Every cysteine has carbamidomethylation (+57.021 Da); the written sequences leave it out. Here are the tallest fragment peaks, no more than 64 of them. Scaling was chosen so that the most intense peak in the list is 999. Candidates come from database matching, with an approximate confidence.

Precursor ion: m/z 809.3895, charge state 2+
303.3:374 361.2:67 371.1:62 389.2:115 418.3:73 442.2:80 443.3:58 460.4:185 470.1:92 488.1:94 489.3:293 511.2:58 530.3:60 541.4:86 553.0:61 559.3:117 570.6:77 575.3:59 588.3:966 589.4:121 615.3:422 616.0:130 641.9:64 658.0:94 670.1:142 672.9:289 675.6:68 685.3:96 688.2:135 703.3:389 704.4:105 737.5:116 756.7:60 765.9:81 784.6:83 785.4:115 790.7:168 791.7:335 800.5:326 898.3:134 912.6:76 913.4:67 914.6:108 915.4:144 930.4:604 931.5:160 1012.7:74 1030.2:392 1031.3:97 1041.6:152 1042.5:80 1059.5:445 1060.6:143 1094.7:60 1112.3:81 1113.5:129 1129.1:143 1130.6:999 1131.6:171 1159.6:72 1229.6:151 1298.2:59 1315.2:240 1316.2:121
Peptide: SGEDVAENIDVADRK
Confidence in the match: 99%
Alternative assignments: none in contention
Theoretical neutral mass: 1616.7642 Da
Explained intensity: 69%
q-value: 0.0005
Source protein: Metalloenzyme superfamily protein, expressed (LOC_Os12g35040, Q2QPB6)
Taxon: Oryza sativa
Neutral mass: 1616.764 Da
Fragment assignments: 303.3: y2 +RK, 418.3: y3 +D, 489.3: y4 +A, 588.3: y5 +V, 703.3: y6 +D, 930.4: y8 +NI, 1059.5: y9 +E, 530.3: y9^2+, 1130.6: y10 +A, 1229.6: y11 +V, 615.3: y11^2+, 672.9: y12^2+ +D, 737.5: y13^2+ +E, 765.9: y14^2+ +G, 389.2: b4, 488.1: b5 +V, 559.3: b6 +A, 688.2: b7 +E, 915.4: b9 +NI, 685.3: y6-H2O, 912.6: y8-H2O, 1113.5: y10-NH3, 371.1: b4-H2O, 470.1: b5-H2O, 670.1: b7-H2O, 898.3: b9-NH3, 1112.3: b11-NH3, 361.2: a4, 800.5: parent-H2O^2+, 589.4: y5 M+1, 704.4: y6 M+1, 931.5: y8 M+1, 1060.6: y9 M+1, 1131.6: y10 M+1

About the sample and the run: Sample origin: Oryza sativa. The sample: material: undifferentiated cultured cells; extract: tryptic digest; fraction: SCX fraction 2. Proteins were digested with trypsin. Data were collected on LTQ Orbitrap. Low-resolution MS/MS; allow 0.5 m/z on fragment masses.